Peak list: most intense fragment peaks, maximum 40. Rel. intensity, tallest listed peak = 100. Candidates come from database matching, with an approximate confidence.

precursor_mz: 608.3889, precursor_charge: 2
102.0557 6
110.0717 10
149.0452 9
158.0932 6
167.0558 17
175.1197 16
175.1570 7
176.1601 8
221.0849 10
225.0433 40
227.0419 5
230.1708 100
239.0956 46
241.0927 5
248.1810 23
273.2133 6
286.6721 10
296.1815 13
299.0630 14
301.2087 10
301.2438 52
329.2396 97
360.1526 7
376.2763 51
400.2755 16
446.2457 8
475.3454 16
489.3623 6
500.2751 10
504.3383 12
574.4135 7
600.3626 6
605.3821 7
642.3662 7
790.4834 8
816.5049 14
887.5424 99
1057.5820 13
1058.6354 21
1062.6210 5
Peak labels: y1 = 376.28 | y2 = 475.35 | y3 = 574.41 | y5 = 790.48 | y6 = 887.54 | b1 = 329.24 | b4 = 642.37 | a1 = 301.24 | immonium E = 102.06 | intact tag = 230.17
Hits: {"[+229.1629]-VPSEVVK[+229.1629]": 0.95}
Modified residues: a TMT 6/10/11-plex tag on the N-terminus and a TMT 6/10/11-plex tag on K7 | Calculated mass: 1214.7640 Da | Error: -0.6 ppm | Matched intensity: 54% | Protein: Mitochondrial S-adenosylmethionine carrier protein (Slc25a26, Q5U680) | Species: Mus musculus | Residues the ladder does not order: S3-E4

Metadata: Organism of origin: Mus musculus. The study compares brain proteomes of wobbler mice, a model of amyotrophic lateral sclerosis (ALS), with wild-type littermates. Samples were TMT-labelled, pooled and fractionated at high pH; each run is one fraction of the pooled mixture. Recorded for this sample: material: brain; tmt mix: wobbler and wild type; fraction: 12. Digestion protease: trypsin. The instrument was Q Exactive.